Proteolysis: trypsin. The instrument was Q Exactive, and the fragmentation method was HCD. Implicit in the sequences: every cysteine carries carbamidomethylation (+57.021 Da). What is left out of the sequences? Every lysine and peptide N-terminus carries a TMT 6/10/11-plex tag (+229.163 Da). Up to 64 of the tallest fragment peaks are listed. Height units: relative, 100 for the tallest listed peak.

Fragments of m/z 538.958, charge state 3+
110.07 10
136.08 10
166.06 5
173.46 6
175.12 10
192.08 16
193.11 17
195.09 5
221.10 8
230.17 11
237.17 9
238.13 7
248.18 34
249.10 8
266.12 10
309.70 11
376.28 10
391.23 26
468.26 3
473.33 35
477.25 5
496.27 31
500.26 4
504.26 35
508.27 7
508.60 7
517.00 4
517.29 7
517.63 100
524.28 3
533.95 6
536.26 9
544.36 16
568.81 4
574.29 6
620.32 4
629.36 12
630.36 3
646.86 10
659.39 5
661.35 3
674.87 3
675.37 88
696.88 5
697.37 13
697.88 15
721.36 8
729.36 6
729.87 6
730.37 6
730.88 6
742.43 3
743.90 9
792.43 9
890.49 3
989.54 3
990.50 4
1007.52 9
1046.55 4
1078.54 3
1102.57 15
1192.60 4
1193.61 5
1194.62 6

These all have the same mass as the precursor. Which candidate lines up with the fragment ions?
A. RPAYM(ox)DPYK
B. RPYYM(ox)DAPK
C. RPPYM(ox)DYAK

RPYYM(ox)DAPK, option B. Matched b and y ions per candidate: 2 for A, 6 for B and 3 for C.

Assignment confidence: probable
Peaks accounted for: {"376.28": "y1", "473.33": "y2", "237.17": "y2 2+", "544.36": "y3", "659.39": "y4", "536.26": "b6 2+", "742.43": "y5-CH4SO", "629.36": "b3-NH3", "792.43": "b4-NH3", "1007.52": "b6-CH4SO", "1078.54": "b7-CH4SO", "517.63": "p-CH4SO 3+", "136.08": "immonium Y", "230.17": "cleaved tag"}